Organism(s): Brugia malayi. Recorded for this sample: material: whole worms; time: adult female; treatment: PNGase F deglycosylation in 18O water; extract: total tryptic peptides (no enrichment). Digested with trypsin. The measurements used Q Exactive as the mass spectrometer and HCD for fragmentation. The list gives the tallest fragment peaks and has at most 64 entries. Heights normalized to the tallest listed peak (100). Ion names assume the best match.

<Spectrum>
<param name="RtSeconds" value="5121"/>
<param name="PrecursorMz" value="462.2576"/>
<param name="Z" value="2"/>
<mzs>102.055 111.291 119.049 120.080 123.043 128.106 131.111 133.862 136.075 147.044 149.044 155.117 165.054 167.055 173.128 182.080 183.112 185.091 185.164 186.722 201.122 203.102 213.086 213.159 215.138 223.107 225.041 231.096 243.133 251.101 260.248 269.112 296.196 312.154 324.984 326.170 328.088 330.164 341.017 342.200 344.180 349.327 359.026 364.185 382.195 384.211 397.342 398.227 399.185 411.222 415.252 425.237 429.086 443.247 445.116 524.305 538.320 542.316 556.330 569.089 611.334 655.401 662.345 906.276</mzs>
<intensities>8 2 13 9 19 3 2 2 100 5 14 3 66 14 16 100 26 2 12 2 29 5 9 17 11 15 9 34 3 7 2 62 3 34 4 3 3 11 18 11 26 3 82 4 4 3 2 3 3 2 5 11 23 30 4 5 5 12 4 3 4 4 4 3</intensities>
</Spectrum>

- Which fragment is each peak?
  182.080 y1 +Y
269.112 y2 +S
382.195 y3 +L
201.122 b2 +VT
330.164 b3 +E
443.247 b4 +L
542.316 b5 +V
655.401 b6 +L
251.101 y2-H2O
364.185 y3-H2O
183.112 b2-H2O
312.154 b3-H2O
425.237 b4-H2O
524.305 b5-H2O
173.128 a2
415.252 a4
185.164 int LV-CO
203.102 int TE-CO
213.086 int TE-H2O
213.159 int LV
215.138 int EL-CO
231.096 int TE
243.133 int EL
326.170 int TEL-H2O
342.200 int ELV
344.180 int TEL
102.055 immonium E
136.075 immonium Y

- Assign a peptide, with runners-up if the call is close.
  #1 VTELVLSY: 99%

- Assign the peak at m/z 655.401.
  Assignment for m/z 655.401: b6, i.e. the first 6 residues (VTELVL), charge 1+.

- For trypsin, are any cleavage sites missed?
  There are none.